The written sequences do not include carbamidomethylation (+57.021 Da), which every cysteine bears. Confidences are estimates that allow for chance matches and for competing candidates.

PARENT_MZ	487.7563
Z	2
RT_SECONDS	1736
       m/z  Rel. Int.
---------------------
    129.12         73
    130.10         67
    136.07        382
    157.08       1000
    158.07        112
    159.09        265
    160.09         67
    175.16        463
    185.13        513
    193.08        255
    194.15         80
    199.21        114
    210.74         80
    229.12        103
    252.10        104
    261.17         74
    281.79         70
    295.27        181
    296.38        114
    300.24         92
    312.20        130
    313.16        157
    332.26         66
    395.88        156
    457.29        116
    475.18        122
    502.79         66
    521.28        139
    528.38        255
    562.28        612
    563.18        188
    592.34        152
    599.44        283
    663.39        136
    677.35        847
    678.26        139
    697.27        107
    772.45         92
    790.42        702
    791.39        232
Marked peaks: y1 (175.16) | y2 (312.20) | y3 (475.18) | y4 (562.28) | y4²⁺ (281.79) | y5 (677.35) | y6 (790.42) | y6²⁺ (395.88) | b2 (185.13) | b6 (663.39) | y2-NH3 (295.27) | y3-H2O (457.29) | a2 or y1-H2O (157.08) | a7 or y6-H2O (772.45) | imm Y (136.07) | y4 13C (563.18) | y5 13C (678.26) | y6 13C (791.39)
ID: ALLDSYHR [very strong, 99%]
PTMs: none
Molecular formula: C43H67N13O13
Calculated monoisotopic mass: 973.4981 Da
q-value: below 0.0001
Neutral mass: 973.498 Da

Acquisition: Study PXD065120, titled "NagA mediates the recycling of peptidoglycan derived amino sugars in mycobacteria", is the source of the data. The sample was obtained from Mycolicibacterium smegmatis. Recorded for this sample: material: whole cells; medium: Middlebrook 7H9; time: mid-exponential phase (OD600 0.8); genotype: nagA deletion mutant. Digested with trypsin. What were the spectra measured on? Orbitrap Fusion. Fragment m/z values are accurate only to about 0.5.